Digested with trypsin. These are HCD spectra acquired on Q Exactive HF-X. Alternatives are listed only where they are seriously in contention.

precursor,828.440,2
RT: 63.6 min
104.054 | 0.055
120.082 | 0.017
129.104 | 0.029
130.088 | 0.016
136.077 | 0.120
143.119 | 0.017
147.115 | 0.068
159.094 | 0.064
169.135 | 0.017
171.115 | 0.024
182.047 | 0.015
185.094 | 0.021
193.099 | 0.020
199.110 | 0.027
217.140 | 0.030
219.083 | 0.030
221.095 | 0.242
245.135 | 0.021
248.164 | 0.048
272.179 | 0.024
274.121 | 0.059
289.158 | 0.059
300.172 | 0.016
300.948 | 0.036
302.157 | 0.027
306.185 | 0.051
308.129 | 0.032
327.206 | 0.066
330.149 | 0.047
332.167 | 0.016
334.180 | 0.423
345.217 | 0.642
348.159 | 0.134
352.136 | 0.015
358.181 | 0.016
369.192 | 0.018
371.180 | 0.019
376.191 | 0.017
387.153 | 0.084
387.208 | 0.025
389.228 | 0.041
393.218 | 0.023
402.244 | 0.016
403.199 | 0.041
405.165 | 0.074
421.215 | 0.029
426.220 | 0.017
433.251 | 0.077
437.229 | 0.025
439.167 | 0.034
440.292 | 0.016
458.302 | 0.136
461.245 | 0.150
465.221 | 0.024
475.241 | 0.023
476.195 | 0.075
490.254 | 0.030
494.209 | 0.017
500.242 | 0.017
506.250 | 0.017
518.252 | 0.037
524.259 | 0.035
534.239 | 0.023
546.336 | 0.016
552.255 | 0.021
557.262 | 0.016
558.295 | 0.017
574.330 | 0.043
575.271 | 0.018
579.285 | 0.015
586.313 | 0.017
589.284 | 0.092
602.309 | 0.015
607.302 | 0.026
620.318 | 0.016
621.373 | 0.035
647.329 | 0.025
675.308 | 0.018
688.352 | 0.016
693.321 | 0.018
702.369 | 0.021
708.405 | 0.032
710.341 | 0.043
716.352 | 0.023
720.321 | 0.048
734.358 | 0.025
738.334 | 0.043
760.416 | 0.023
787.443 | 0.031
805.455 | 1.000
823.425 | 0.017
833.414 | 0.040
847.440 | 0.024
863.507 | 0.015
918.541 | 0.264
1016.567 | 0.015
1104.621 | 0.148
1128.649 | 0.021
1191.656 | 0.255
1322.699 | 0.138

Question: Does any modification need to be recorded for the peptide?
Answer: No reportable modification.

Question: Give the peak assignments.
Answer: [(147.115, "y1 +K"), (248.164, "y2 +T"), (345.217, "y3 +P"), (458.302, "y4 +L"), (621.373, "y5 +Y"), (708.405, "y6 +S"), (805.455, "y7 +P"), (918.541, "y8 +I"), (1104.621, "y9 +W"), (1191.656, "y10 +S"), (1322.699, "y11 +M"), (221.095, "b2 +YG"), (334.180, "b3 +I"), (465.221, "b4 +M"), (552.255, "b5 +S"), (738.334, "b6 +W"), (129.104, "y1-18"), (130.088, "y1-17"), (327.206, "y3-18"), (440.292, "y4-18"), (787.443, "y7-18"), (534.239, "b5-18"), (720.321, "b6-18"), (833.414, "b7-18"), (193.099, "a2"), (306.185, "a3"), (437.229, "a4"), (524.259, "a5"), (710.341, "a6"), (143.119, "internal GI-28"), (171.115, "internal GI"), (185.094, "internal PS"), (199.110, "internal PT"), (217.140, "internal IM-28"), (219.083, "internal MS"), (245.135, "internal IM"), (272.179, "internal WI-28"), (274.121, "internal SW"), (300.172, "internal WI"), (302.157, "internal GIM"), (330.149, "internal PSY-18"), (332.167, "internal IMS"), (348.159, "internal PSY"), (387.153, "internal MSW-18"), (387.208, "internal SWI"), (405.165, "internal MSW"), (461.245, "internal IPSY"), (518.252, "internal IMSW"), (558.295, "internal PSYLP"), (104.054, "immonium M"), (136.077, "immonium Y"), (159.094, "immonium W")]

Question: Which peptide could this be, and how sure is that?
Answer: YGIMSWIPSYLPTK
Certainty: 99%
Also possible: none close

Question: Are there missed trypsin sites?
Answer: There are none.

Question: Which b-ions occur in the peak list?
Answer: b2, b3, b4, b5 and b6.